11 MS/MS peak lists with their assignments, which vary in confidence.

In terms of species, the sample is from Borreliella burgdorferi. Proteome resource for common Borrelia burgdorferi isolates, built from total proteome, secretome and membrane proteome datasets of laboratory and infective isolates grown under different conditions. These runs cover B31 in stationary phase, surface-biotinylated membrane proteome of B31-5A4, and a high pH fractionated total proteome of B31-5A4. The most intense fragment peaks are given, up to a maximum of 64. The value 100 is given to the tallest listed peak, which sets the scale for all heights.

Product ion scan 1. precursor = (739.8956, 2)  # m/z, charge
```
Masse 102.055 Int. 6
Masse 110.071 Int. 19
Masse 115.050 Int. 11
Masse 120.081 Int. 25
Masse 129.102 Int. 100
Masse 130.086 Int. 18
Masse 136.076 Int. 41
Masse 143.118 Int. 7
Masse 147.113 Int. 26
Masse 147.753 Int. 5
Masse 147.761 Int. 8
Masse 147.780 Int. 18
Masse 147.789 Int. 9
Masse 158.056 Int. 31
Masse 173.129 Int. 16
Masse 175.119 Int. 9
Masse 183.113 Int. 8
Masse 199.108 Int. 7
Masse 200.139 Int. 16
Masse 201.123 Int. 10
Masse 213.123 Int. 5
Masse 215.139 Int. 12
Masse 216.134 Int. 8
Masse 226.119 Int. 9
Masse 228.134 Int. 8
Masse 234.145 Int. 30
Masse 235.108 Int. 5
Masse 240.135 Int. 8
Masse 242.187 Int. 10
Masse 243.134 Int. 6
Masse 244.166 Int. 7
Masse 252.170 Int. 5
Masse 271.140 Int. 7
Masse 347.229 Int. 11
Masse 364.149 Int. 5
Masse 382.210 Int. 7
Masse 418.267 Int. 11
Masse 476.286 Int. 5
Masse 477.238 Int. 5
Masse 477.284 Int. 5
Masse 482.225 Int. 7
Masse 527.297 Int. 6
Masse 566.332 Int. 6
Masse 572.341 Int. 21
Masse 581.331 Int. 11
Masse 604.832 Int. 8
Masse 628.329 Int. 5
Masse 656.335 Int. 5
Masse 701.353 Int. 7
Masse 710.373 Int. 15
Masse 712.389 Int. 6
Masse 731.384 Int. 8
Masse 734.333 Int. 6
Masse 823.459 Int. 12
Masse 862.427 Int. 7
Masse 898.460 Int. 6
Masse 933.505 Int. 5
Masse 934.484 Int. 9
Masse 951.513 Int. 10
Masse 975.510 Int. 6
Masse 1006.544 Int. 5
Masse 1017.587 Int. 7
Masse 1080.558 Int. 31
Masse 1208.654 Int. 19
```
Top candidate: (ac)-N(deam)IKEQIEYALSK
How sure: moderate, 75%
Close rivals: (ac)-NIKEQIEYALSK picked at isotope +1, very weak, 15%
Measured neutral mass: 1477.777 Da
Peak annotations, assuming the first: 129.102 [y1-H2O+], 136.076 [imm. Y], 1080.558 [y9+], 234.145 [y2+], 147.113 [y1+], 1208.654 [y10+], 130.086 [y1-NH3+], 710.373 [y6+], 823.459 [y7+], 418.267 [y4+], 347.229 [y3+], 581.331 [y5+], 951.513 [y8+], 934.484 [y8-NH3+], 604.832 [y10++], 216.134 [y2-H2O+], 731.384 [precursor-NH3++], 102.055 [imm. E], 243.134 [a2+], 898.460 [b7+], 364.149 [EYA internal], 477.238 [IEYA internal], 933.505 [y8-H2O+]

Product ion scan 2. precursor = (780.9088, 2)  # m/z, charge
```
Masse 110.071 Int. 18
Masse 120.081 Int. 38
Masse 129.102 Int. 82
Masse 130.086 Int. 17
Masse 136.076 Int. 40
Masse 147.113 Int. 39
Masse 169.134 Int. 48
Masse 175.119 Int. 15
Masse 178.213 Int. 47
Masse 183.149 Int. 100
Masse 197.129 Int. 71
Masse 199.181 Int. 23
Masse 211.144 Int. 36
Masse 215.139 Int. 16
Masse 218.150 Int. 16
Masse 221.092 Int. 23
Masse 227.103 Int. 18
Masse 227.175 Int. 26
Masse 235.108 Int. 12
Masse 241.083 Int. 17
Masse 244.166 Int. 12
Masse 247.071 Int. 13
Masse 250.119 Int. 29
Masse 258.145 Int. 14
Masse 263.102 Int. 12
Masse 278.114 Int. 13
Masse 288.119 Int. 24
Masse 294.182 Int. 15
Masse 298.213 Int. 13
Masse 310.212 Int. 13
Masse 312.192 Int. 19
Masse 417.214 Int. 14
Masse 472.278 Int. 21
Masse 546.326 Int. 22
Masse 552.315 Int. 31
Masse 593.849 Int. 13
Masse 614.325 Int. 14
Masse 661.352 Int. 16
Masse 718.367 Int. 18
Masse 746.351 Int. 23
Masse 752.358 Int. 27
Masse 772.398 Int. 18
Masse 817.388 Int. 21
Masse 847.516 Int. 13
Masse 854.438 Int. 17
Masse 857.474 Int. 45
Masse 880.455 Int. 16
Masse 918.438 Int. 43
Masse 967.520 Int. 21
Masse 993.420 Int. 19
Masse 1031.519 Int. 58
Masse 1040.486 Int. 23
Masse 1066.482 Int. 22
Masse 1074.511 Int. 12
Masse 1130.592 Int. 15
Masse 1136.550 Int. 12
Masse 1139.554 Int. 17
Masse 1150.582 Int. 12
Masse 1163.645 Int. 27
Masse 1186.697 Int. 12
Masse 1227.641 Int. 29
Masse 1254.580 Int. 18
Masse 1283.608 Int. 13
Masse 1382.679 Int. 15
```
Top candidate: YGIPVITATQM(ox)LHT
How sure: very strong, 98%
Modified residues: oxidation on M11
Monoisotopic mass: 1559.8018 Da
Measured neutral mass: 1559.803 Da
Residues the ladder does not order: Y1-G2, T9-T14
Peak annotations: 1031.519 [y9+], 918.438 [y8+], 136.076 [imm. Y], 1227.641 [y11+], 1163.645 [y11-CH4SO+], 221.092 [b2+], 746.351 [y6+], 817.388 [y7+], 967.520 [y9-CH4SO+], 772.398 [precursor-NH3++], 110.071 [imm. H], 854.438 [y8-CH4SO+], 1130.592 [y10+], 614.325 [y11++]

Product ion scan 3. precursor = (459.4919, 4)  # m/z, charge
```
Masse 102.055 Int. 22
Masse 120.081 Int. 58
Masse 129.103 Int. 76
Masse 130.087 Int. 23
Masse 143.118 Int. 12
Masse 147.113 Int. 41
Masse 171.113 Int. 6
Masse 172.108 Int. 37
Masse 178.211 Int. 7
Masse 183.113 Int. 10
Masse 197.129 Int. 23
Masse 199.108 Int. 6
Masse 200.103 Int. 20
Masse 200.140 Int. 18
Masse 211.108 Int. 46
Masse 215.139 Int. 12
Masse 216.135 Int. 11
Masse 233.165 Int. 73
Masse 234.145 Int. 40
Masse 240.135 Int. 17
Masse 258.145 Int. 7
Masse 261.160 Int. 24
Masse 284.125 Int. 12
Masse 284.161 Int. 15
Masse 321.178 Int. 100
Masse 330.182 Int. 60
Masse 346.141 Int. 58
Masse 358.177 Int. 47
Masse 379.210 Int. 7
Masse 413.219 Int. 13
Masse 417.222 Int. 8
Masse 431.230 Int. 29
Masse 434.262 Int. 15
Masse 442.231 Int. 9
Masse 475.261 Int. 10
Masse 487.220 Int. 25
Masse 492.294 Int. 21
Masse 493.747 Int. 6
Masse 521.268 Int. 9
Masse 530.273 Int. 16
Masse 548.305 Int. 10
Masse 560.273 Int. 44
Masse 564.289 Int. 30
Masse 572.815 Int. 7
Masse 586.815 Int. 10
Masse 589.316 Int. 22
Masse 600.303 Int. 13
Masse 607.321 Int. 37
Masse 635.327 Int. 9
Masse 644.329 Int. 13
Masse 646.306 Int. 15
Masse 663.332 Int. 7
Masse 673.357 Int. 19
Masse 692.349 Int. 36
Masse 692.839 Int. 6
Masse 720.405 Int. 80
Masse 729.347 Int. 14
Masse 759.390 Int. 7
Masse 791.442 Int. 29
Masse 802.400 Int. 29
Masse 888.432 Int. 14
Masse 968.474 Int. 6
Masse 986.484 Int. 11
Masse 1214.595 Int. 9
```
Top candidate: unidentified
Measured neutral mass: 1833.938 Da

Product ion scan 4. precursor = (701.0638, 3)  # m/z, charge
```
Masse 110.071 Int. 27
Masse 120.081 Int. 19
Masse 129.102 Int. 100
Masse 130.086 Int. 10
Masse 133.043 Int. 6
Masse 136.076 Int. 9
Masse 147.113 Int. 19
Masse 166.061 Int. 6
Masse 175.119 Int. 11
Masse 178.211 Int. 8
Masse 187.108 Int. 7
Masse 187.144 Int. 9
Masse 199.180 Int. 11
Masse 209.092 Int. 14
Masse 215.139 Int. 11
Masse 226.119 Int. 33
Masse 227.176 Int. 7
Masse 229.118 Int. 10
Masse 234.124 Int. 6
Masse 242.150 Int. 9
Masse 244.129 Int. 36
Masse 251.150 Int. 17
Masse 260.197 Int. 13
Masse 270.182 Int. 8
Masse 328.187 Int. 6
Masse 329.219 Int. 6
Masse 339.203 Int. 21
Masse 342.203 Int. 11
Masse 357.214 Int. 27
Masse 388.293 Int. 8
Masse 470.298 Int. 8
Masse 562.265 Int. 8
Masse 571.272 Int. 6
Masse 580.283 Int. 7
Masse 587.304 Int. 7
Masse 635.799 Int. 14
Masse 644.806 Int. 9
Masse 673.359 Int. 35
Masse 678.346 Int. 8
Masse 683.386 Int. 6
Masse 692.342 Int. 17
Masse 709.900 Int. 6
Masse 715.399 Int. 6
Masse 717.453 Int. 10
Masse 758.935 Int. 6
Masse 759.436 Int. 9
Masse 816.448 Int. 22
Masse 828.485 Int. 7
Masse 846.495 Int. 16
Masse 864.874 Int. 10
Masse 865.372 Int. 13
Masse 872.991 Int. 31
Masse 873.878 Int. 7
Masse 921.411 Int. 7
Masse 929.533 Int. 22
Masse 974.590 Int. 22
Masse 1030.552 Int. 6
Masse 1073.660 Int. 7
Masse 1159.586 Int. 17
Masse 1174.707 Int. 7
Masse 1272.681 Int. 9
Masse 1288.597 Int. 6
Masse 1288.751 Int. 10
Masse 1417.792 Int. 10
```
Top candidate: unassigned
Measured neutral mass: 2100.170 Da

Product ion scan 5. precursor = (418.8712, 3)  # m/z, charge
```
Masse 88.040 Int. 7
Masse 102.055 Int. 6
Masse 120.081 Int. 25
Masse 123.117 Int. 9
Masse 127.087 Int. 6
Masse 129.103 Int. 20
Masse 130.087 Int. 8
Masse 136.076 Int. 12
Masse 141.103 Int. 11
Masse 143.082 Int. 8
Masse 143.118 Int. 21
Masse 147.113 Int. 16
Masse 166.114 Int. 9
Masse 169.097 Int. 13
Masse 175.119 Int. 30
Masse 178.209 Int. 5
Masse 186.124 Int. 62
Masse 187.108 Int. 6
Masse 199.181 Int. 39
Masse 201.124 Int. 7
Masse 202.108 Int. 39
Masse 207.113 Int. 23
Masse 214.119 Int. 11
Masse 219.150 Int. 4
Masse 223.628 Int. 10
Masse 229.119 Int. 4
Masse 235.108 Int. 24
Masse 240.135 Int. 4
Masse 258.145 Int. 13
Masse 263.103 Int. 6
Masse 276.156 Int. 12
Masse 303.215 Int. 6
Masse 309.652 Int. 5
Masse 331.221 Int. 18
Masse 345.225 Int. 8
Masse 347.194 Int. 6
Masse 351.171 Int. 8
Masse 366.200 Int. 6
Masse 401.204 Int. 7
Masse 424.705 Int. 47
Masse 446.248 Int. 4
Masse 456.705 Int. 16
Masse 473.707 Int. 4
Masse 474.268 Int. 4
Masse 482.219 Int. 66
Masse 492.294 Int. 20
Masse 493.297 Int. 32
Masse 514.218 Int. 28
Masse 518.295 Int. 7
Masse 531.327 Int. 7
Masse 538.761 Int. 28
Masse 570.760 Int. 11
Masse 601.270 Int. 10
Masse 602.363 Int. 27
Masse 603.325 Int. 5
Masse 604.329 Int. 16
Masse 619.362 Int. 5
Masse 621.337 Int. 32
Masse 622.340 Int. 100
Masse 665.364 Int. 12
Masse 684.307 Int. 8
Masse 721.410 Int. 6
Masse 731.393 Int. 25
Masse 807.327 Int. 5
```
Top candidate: LIDFM(ox)GDDRR picked at isotope +1
How sure: very strong, 99%
Modified residues: oxidation on M5
Monoisotopic mass: 1252.5870 Da
Measured neutral mass: 1253.592 Da (M+1 peak)
Residues the ladder does not order: F4-M5, G6-D7
Peak annotations: 482.219 [y8-CH4SO++], 424.705 [y7-CH4SO++], 199.181 [a2+], 175.119 [y1+], 538.761 [y9-CH4SO++], 514.218 [y8++], 120.081 [imm. F], 331.221 [y2+], 456.705 [y7++], 570.760 [y9++], 223.628 [y3++], 601.270 [y5-NH3+], 166.114 [y2++], 88.040 [imm. D], 309.652 [y5++], 446.248 [y3+]

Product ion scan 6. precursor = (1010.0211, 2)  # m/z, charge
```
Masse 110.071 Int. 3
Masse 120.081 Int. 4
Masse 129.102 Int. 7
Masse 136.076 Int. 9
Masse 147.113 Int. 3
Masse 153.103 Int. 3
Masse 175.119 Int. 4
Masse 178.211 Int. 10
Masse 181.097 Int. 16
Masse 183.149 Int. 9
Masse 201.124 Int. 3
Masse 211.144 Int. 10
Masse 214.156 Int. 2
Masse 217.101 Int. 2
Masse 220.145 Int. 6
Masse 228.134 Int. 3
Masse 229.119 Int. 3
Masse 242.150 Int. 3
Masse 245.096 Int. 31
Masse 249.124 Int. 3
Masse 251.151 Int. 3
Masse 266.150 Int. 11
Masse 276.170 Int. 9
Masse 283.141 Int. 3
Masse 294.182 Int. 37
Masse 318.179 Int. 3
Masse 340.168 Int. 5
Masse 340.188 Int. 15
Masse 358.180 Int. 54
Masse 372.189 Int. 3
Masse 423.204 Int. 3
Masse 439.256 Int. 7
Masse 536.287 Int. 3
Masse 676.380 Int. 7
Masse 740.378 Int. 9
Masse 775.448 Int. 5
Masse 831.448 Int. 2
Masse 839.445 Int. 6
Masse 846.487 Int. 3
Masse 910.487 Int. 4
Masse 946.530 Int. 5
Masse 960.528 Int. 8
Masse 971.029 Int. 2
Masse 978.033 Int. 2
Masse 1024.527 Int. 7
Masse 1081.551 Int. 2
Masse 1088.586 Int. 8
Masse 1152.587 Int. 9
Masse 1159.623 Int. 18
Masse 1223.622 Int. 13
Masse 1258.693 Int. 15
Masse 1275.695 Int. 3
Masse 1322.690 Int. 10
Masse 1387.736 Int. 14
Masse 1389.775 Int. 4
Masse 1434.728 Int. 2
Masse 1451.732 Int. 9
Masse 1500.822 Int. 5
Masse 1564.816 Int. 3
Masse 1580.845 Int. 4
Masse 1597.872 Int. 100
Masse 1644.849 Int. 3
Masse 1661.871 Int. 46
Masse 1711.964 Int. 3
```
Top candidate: M(ox)PIPIEVAQNAVGFIM(ox)TR
How sure: very strong, 99%
Modified residues: oxidation on M1 and oxidation on M16
Monoisotopic mass: 2018.0329 Da
Measured neutral mass: 2018.028 Da
Residues the ladder does not order: M1-P2, G13-F14
Peak annotations: 1597.872 [y15-CH4SO+], 358.180 [b3+], 1661.871 [y15+], 294.182 [b3-CH4SO+], 245.096 [b2+], 1159.623 [y11-CH4SO+], 181.097 [b2-CH4SO+], 340.188 [PIE internal], 1258.693 [y12-CH4SO+], 1387.736 [y13-CH4SO+], 1223.622 [y11+], 1322.690 [y12+], 740.378 [y6+], 1451.732 [y13+], 1152.587 [y10+], 276.170 [y2+], 1088.586 [y10-CH4SO+], 960.528 [y9-CH4SO+], 676.380 [y6-CH4SO+], 439.256 [PIEV internal], 1024.527 [y9+], 839.445 [y7+], 340.168 [b3-H2O+], 1500.822 [y14-CH4SO+], 775.448 [y7-CH4SO+], 175.119 [y1+], 910.487 [y8+], 120.081 [imm. F], 846.487 [y8-CH4SO+], 1564.816 [y14+], 228.134 [AVG internal], 536.287 [y4+], 423.204 [y3+], 1644.849 [y15-NH3+], 318.179 [GFI internal], 217.101 [a2+], 978.033 [precursor-CH4SO++]

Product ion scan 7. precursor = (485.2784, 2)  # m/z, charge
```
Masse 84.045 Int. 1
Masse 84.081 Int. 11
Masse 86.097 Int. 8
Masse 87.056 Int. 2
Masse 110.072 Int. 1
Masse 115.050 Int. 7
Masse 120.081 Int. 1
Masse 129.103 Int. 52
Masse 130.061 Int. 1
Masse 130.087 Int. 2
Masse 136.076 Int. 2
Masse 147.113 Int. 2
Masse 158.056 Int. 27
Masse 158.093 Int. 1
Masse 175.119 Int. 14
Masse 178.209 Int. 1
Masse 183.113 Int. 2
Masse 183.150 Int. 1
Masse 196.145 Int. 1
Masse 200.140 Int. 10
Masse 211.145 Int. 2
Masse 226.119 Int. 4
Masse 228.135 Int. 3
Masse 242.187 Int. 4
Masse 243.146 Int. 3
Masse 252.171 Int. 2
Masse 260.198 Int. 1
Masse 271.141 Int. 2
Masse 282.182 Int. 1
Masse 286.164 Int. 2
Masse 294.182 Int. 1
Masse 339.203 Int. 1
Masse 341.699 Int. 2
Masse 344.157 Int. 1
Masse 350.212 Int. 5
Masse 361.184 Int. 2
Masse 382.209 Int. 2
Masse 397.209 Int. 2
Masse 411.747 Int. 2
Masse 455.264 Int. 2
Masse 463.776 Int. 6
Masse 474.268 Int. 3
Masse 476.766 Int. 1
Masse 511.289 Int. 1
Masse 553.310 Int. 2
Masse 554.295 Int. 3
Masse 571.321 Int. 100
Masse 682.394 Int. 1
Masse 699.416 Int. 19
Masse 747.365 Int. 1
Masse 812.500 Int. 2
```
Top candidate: none found
Measured neutral mass: 968.542 Da

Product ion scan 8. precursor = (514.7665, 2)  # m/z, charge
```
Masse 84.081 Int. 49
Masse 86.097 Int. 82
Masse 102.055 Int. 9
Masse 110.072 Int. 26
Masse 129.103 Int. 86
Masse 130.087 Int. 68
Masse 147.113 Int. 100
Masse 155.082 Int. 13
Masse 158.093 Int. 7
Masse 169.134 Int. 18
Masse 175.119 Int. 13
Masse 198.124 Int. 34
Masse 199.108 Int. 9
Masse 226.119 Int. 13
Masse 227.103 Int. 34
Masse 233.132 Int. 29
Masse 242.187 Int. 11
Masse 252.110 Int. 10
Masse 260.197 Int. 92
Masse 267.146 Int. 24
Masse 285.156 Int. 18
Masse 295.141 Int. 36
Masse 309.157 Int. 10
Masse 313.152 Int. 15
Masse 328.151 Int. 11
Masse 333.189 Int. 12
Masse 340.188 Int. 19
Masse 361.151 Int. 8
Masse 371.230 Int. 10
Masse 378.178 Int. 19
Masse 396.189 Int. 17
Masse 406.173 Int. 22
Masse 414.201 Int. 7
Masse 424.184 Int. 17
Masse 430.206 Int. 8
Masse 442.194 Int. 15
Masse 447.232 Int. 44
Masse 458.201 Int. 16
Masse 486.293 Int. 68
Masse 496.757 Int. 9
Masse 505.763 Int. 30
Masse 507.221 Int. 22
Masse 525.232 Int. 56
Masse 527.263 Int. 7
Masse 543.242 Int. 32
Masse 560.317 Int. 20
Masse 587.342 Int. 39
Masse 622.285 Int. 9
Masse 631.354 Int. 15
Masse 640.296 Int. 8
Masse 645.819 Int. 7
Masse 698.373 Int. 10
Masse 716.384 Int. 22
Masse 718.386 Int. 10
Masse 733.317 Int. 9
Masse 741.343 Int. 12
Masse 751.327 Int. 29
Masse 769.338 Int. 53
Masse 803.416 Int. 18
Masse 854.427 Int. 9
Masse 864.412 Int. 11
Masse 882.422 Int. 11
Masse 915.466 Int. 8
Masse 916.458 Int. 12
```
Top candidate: IEN(deam)NAEPLK
How sure: weak, 45%
Close rivals: IENN(deam)AEPLK, very weak, 25%; IENN(deam)APELK, very weak, 25%
Measured neutral mass: 1027.518 Da
Peak annotations, assuming the first: 147.113 [y1+], 260.197 [y2+], 129.103 [y1-H2O+], 86.097 [imm. L/I], 130.087 [y1-NH3+], 486.293 [y4+], 525.232 [b5-H2O+], 769.338 [b7+], 84.081 [imm. K-NH3], 227.103 [EP internal], 543.242 [b5+], 505.763 [precursor-H2O++], 751.327 [b7-H2O+], 340.188 [EPL internal], 741.343 [a7+], 242.187 [y2-H2O+], 882.422 [b8+], 864.412 [b8-H2O+], 102.055 [imm. E], 199.108 [EP-CO internal], 854.427 [a8+]

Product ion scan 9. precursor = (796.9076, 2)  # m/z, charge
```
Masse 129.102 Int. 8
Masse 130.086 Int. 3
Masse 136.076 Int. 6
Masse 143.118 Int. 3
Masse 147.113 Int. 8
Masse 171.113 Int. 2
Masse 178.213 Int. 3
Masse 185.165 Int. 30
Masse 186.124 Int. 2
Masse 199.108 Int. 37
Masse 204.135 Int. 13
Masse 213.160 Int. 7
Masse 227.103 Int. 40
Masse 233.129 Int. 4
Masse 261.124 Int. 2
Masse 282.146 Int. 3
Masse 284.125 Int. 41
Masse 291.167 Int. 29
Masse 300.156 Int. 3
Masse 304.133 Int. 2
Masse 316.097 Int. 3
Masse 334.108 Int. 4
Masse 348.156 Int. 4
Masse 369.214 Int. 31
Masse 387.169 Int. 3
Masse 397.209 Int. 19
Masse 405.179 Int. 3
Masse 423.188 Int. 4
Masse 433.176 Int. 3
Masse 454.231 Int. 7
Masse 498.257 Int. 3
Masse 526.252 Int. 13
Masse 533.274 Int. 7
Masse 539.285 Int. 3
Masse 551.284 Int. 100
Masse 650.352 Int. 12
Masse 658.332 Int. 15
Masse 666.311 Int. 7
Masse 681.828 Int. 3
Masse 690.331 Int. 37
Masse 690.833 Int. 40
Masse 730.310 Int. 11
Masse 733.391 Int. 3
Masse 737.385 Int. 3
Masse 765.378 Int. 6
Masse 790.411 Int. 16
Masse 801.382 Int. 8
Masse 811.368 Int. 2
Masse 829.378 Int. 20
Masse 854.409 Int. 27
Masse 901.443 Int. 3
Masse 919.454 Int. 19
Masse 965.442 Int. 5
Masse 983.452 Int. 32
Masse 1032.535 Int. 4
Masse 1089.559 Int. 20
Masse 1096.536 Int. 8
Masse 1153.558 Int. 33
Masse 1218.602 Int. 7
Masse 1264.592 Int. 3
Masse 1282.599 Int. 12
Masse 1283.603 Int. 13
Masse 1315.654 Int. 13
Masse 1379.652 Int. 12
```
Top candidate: LVPEGIEGM(ox)VPYSGK picked at isotope +1
How sure: very strong, 99%
Modified residues: oxidation on M9
Monoisotopic mass: 1590.7963 Da
Measured neutral mass: 1591.801 Da (M+1 peak)
Residues the ladder does not order: L1-V2, G8-M9
Peak annotations: 551.284 [y5+], 284.125 [PEG internal], 690.833 [y13++ 13C], 227.103 [PE internal], 199.108 [PE-CO internal], 690.331 [y13++], 1153.558 [y11+], 983.452 [y9+], 185.165 [a2+], 291.167 [y3+], 854.409 [y8+], 1089.559 [y11-CH4SO+], 397.209 [PEGI internal], 919.454 [y9-CH4SO+], 790.411 [y8-CH4SO+], 658.332 [y13-CH4SO++], 204.135 [y2+], 1315.654 [y13-CH4SO+], 526.252 [PEGIE internal], 1283.603 [y12+ 13C], 1282.599 [y12+], 1379.652 [y13+], 650.352 [y6+], 129.102 [y1-H2O+], 147.113 [y1+], 1096.536 [y10+], 1218.602 [y12-CH4SO+], 454.231 [y4+], 533.274 [y5-H2O+], 213.160 [b2+], 136.076 [imm. Y], 965.442 [y9-H2O+], 348.156 [PYS internal], 233.129 [PY-CO internal], 334.108 [EGM(ox) internal], 1032.535 [y10-CH4SO+], 433.176 [EGM(ox)V internal], 143.118 [GI-CO internal], 316.097 [EGM(ox)-H2O internal], 405.179 [PYSG internal], 130.086 [y1-NH3+], 282.146 [EGI-H2O internal], 1264.592 [y12-H2O+], 300.156 [EGI internal], 733.391 [y7-CH4SO+], 304.133 [GM(ox)V internal], 186.124 [y2-H2O+], 261.124 [PY internal], 171.113 [GI internal]

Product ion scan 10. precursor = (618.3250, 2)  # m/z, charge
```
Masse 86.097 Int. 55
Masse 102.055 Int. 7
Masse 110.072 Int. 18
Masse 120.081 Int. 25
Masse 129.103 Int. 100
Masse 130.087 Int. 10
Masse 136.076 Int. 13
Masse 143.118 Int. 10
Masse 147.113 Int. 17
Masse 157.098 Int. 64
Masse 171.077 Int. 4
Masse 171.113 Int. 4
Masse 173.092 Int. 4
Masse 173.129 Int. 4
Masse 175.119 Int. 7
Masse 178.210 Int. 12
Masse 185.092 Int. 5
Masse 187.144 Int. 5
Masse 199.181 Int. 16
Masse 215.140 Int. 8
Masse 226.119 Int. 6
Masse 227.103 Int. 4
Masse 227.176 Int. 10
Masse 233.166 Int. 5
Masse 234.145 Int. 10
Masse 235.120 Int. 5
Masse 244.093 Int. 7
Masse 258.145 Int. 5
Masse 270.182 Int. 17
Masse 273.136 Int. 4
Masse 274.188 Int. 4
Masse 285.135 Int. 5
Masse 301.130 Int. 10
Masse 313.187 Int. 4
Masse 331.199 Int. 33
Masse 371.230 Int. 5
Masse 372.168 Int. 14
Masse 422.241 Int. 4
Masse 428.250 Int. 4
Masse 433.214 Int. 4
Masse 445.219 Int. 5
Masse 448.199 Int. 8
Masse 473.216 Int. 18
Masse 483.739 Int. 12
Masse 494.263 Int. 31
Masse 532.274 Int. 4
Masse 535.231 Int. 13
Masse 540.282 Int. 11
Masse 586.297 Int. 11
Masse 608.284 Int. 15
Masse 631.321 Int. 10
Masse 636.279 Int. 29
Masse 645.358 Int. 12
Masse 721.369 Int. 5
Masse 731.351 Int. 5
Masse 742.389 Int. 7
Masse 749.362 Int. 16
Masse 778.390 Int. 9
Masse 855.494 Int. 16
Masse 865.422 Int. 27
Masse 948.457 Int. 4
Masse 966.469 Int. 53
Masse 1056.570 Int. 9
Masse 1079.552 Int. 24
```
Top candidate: (ac)-ILTSFHYPSK picked at isotope +1
How sure: strong, 90%
Modified residues: acetylation on the N-terminus
Monoisotopic mass: 1233.6394 Da
Measured neutral mass: 1234.635 Da (M+1 peak)
Residues the ladder does not order: none
Peak annotations: 129.103 [y1-H2O+], 157.098 [PS-CO internal], 86.097 [imm. L/I], 966.469 [y8+], 331.199 [y3+], 494.263 [y4+], 865.422 [y7+], 120.081 [imm. F], 1079.552 [y9+], 110.072 [imm. H], 473.216 [TSFH internal], 147.113 [y1+], 372.168 [SFH internal], 535.231 [SFHY internal], 136.076 [imm. Y], 483.739 [y8++], 540.282 [y9++], 631.321 [y5+], 234.145 [y2+], 130.087 [y1-NH3+], 301.130 [HY internal], 778.390 [y6+], 215.140 [LT internal], 448.199 [FHY internal], 285.135 [FH internal], 187.144 [LT-CO internal], 185.092 [PS internal], 313.187 [y3-H2O+], 273.136 [HY-CO internal], 948.457 [y8-H2O+], 433.214 [y7++]

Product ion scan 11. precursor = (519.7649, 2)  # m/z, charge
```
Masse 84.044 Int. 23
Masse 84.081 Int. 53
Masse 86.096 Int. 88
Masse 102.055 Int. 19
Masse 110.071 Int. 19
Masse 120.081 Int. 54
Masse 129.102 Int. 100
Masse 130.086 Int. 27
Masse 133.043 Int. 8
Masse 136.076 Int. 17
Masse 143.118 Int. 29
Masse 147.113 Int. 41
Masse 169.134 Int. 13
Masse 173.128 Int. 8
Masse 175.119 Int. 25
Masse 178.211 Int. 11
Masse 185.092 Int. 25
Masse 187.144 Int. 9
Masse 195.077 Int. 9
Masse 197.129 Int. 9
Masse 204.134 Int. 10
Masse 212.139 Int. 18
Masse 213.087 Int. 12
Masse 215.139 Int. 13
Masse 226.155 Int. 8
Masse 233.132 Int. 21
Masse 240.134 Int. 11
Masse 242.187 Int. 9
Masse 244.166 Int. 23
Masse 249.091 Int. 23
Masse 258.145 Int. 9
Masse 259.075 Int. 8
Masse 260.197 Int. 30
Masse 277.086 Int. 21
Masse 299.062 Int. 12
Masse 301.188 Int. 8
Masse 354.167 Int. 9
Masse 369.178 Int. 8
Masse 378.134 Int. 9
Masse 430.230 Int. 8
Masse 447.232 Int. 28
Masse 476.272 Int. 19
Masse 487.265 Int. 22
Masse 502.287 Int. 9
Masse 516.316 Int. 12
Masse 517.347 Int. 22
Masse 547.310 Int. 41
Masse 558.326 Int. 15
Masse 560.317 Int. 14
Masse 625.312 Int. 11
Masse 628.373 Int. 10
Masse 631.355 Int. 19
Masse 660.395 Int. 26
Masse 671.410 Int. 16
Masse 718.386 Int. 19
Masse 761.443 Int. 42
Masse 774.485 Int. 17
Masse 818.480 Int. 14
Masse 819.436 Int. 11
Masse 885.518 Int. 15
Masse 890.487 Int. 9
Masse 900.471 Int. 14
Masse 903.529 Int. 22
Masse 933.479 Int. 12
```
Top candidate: M(ox)ETIASELK picked at isotope +1
How sure: very strong, 99%
Modified residues: oxidation on M1
Monoisotopic mass: 1036.5111 Da
Measured neutral mass: 1037.515 Da (M+1 peak)
Residues the ladder does not order: S6-E7
Peak annotations: 129.102 [y1-H2O+], 86.096 [imm. L/I], 84.081 [imm. K-NH3], 761.443 [y7+], 547.310 [y5+], 147.113 [y1+], 260.197 [y2+], 130.086 [y1-NH3+], 660.395 [y6+], 84.044 [imm. E-H2O], 249.091 [a2+], 487.265 [precursor-CH4SO++], 277.086 [b2+], 476.272 [y4+], 102.055 [imm. E], 213.087 [b2-CH4SO+], 890.487 [y8+], 378.134 [b3+], 242.187 [y2-H2O+], 259.075 [b2-H2O+]